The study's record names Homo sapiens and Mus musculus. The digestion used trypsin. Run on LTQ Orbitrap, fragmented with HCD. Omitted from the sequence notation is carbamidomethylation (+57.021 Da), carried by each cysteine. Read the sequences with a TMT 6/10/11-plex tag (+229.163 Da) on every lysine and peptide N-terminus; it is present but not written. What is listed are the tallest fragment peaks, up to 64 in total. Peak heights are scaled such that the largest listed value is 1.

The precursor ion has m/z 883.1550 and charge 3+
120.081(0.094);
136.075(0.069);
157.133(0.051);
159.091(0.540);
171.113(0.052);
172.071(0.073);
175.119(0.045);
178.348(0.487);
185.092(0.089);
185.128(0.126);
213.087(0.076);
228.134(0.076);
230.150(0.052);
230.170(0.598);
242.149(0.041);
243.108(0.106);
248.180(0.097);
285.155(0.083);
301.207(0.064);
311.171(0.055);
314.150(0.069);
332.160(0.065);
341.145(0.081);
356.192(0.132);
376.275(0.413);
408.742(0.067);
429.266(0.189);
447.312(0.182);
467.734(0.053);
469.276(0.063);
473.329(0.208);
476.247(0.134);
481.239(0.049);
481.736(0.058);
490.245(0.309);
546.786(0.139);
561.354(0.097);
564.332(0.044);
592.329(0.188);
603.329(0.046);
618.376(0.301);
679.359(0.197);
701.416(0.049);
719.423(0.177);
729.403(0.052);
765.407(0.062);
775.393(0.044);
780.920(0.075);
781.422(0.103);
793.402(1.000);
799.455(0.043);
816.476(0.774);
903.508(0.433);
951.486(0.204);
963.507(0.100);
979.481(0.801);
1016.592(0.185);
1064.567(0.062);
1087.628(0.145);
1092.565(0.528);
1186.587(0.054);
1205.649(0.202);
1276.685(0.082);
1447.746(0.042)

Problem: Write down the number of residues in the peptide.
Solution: 21 residues.

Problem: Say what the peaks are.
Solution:
ion	m/z
y1	376.275
y2	447.312
y3	561.354
y4	618.376
y5	719.423
y6	816.476
y6^2	408.742
y7	903.508
y8	1016.592
y9	1087.628
b1	301.207
b2	429.266
b3	592.329
b4	679.359
b5	793.402
b6	979.481
b7	1092.565
b8	1205.649
b9	1276.685
b11	1447.746
y5-18	701.416
y6-17	799.455
b5-18	775.393
a3	564.332
a5	765.407
a6	951.486
a7	1064.567
internal LA-28	157.133
internal GN	172.071
internal SP	185.092
internal LA	185.128
internal NL	228.134
internal LAG	242.149
internal AGN	243.108
internal GNL	285.155
internal LAGN	356.192
Imm-Y	136.075
Imm-W	159.091
intact tag	230.170

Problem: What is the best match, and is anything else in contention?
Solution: {"AQYSNWLLAGNLALSPTGNAK": "very strong"}

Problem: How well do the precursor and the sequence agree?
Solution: The calculated value is m/z 883.1585, and the resulting error is -3.9 ppm.

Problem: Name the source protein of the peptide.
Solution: Pogo transposable element with KRAB domain (POGK, Q9P215, Homo sapiens), residues 520 to 540; it is shared, with other genes numbering 1.

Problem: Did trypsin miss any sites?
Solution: No.

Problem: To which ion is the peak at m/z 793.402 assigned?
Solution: m/z 793.402 represents b5, namely the first 5 residues (AQYSN), charge 1+.